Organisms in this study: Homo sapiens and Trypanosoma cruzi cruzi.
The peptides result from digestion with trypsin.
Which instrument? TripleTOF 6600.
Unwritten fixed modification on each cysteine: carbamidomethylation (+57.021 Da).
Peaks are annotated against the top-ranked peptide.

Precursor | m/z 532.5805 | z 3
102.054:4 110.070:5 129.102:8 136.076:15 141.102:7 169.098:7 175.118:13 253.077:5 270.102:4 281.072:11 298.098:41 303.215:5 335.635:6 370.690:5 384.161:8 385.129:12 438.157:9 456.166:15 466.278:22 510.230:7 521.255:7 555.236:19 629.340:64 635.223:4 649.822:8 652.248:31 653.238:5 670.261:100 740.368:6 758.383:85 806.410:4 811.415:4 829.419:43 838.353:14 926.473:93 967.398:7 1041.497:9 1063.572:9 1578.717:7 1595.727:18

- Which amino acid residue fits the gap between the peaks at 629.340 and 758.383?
  The residue matching the gap of 129.043 is glutamate (E), residue mass 129.043.

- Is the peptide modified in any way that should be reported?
  No modification to report.

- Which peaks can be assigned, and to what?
  m/z 175.12: y(1) +R
m/z 303.22: y(2) +K
m/z 466.28: y(3) +Y
m/z 629.34: y(4) +Y
m/z 758.38: y(5) +E
m/z 829.42: y(6) +A
m/z 926.47: y(7) +P
m/z 1041.50: y(8) +D
m/z 521.26: y(8)++
m/z 649.82: y(11)++ +SAV
m/z 298.10: b(2) +CH
m/z 385.13: b(3) +S
m/z 456.17: b(4) +A
m/z 555.24: b(5) +V
m/z 670.26: b(6) +D
m/z 335.64: b(6)++
m/z 384.16: b(7)++ +P
m/z 838.35: b(8) +A
m/z 967.40: b(9) +E
m/z 740.37: y(5)-H2O
m/z 370.69: y(5)-H2O++
m/z 811.42: y(6)-H2O
m/z 438.16: b(4)-H2O
m/z 652.25: b(6)-H2O
m/z 270.10: a(2)
m/z 1595.73: parent
m/z 141.10: internal-PA-CO
m/z 169.10: internal-PA
m/z 102.05: immonium E
m/z 110.07: immonium H
m/z 136.08: immonium Y

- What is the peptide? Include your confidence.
  1. CHSAVDPAEYYKR, probability 0.99

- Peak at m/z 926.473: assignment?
  The signal at m/z 926.473 is annotated y(7): the last 7 residues (PAEYYKR), charge 1+.

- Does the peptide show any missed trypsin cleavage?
  1 altogether: after K12.

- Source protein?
  Mucin-2 (MUC2, Q02817, Homo sapiens), residues 601 to 613.